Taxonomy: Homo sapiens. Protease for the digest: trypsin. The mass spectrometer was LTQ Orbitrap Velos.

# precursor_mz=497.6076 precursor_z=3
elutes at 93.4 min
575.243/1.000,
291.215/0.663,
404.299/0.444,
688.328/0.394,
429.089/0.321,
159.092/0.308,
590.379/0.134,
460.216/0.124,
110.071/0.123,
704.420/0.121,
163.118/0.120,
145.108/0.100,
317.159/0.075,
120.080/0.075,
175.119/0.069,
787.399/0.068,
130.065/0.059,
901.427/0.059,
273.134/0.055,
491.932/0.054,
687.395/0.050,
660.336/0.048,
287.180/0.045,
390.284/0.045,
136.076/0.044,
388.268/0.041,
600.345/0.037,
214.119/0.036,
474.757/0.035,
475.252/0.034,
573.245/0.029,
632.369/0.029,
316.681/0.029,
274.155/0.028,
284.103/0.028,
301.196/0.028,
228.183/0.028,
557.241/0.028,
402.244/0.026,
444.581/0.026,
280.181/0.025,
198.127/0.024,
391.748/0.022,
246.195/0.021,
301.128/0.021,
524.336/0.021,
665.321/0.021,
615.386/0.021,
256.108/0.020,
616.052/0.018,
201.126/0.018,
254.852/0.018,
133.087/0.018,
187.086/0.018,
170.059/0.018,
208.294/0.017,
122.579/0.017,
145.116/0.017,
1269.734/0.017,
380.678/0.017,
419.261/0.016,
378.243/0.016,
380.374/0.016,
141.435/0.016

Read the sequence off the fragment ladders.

The precursor at m/z 497.6076 with charge 3+ has a neutral mass of 1489.801 Da.

y series read C-terminus first; origin at water plus a proton (19.018):
y1 291.215: +272.197 = K(+144.10)
y2 404.299: +113.084 = L/I
y3 590.379: +186.080 = W
y4 704.420: +114.041 = N
From: last y ion; to: whole peptide (MH+); difference: 786.39 = a gap, left open

b ladder from the N-terminus, baseline proton = 1.007:
b1 274.155: +273.148 = E with the terminal +144.10
b(n) 460.216: +186.061 = tentatively W, or A + D, or E + G, order unknown
b(n) 575.243: +115.027 = D
b(n) 688.328: +113.085 = L/I
b(n) 787.399: +99.071 = V

Combined: [iTRAQ4plex]-E{186.061}DLVNWLK[iTRAQ4plex]. These steps give only the mass of each gap. I and L are not distinguished.

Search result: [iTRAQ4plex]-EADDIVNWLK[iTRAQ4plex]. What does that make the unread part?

AD accounts for the 186.061 gap (calc. 186.064).
The whole peptide comes to 1489.802 Da, against 1489.801 measured.

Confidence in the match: confident
Fragment ions:
145.108	tag ion
159.092	immonium W
214.119	internal VN
273.134	internal NW-CO
274.155	b1
287.180	y3-NH3(2+)
291.215	y1
301.128	internal NW
404.299	y2
460.216	b3
491.932	precursor-NH3(3+)
575.243	b4
590.379	y3
660.336	a5
687.395	y4-NH3
688.328	b5
704.420	y4
787.399	b6